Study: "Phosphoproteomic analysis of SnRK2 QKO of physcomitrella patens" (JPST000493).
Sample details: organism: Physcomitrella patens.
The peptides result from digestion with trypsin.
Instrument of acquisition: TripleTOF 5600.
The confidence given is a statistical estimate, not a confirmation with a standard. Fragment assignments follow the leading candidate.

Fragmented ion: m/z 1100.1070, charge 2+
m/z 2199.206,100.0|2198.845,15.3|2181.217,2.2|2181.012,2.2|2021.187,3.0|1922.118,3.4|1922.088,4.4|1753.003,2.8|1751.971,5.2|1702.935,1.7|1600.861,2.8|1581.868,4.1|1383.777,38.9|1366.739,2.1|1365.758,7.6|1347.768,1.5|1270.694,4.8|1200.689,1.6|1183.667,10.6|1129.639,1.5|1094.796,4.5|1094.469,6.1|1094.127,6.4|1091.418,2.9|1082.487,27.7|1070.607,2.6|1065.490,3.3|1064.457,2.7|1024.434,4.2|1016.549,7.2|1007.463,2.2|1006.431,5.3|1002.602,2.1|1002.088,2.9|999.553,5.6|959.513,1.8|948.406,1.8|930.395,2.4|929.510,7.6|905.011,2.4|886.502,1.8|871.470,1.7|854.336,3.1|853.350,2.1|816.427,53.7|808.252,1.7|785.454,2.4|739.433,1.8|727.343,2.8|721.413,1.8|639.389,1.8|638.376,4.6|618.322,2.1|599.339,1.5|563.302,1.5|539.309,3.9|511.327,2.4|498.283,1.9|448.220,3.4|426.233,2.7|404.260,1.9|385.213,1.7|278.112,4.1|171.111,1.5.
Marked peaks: 278.112 -> y_2 | 448.220 -> y_4 | 618.322 -> y_6 | 816.427 -> y_8 | 929.510 -> y_9 | 1016.549 -> y_10 | 1129.639 -> y_11 | 1200.689 -> y_12 | 1600.861 -> y_16 | 385.213 -> b_4 | 498.283 -> b_5 | 599.339 -> b_6 | 999.553 -> b_10 | 1183.667 -> b_12 | 1270.694 -> b_13 | 1383.777 -> b_14 | 1581.868 -> b_16 | 1751.971 -> b_18 | 905.011 -> b_19++ | 1922.088 -> b_20 | 2021.187 -> b_21 | 1365.758 -> b_14-H2O | 1366.739 -> b_14-NH3 | 1002.088 -> b_21-H2O++ | 2199.206 -> p | 171.111 -> int(VA) | 426.233 -> int(PTGLG)
Possible identities: {"VDVALTGSQKALSLPTGLGIVC(+57.02)": "firm"}
Mods: carbamidomethylation on C22
Chemical formula: C96H167N25O31S
Calculated mass: 2198.1981 Da
Share of listed intensity explained: 67%
Backbone bonds with an ion: 13 of 21
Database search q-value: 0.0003
Precursor neutral mass: 2198.199 Da
Order taken from the database: V1-A4, G7-K10, P15-T16, G17-L18